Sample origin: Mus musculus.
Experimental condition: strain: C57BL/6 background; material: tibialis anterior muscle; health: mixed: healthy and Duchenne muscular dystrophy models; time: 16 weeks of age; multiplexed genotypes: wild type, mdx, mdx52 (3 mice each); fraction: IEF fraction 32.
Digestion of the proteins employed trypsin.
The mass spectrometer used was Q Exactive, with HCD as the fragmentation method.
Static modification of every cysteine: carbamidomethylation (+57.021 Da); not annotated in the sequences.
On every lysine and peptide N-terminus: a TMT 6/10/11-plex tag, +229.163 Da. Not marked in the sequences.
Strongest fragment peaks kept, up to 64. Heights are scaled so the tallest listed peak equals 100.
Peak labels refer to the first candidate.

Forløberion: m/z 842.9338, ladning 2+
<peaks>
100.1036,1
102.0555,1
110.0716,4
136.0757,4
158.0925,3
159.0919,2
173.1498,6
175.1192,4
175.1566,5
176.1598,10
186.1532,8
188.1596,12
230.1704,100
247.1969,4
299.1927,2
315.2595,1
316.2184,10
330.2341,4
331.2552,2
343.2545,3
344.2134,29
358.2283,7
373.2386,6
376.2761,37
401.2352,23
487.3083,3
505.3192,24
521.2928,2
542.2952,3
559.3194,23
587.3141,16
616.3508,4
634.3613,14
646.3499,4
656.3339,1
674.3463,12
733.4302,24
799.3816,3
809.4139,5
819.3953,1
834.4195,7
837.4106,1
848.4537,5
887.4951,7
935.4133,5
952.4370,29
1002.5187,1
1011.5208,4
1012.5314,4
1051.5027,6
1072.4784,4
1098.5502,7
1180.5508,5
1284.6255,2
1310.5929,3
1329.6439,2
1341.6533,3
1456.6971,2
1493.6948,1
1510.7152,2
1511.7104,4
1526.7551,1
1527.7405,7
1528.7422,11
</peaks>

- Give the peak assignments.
  376.2761 -> y1; 505.3192 -> y2; 634.3613 -> y3; 733.4302 -> y4; 848.4537 -> y5; 1011.5208 -> y6; 1098.5502 -> y7; 1284.6255 -> y8; 1341.6533 -> y9; 344.2134 -> b1; 401.2352 -> b2; 587.3141 -> b3; 674.3463 -> b4; 837.4106 -> b5; 952.4370 -> b6; 1051.5027 -> b7; 1180.5508 -> b8; 487.3083 -> y2-H2O; 616.3508 -> y3-H2O; 656.3339 -> b4-H2O; 819.3953 -> b5-H2O; 935.4133 -> b6-NH3; 316.2184 -> a1; 373.2386 -> a2; 559.3194 -> a3; 646.3499 -> a4; 809.4139 -> a5; 834.4195 -> precursor-NH3++; 102.0555 -> immonium E; 136.0757 -> immonium Y; 159.0919 -> immonium W; 230.1704 -> tag ion; 1012.5314 -> y6 M+1

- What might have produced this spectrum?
  NGWSYDVEEK [very high, 99%]

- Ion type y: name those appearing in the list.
  y1, y2, y3, y4, y5, y6, y7, y8 and y9.

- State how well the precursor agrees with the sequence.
  Calc. m/z 842.9328, error +1.2 ppm.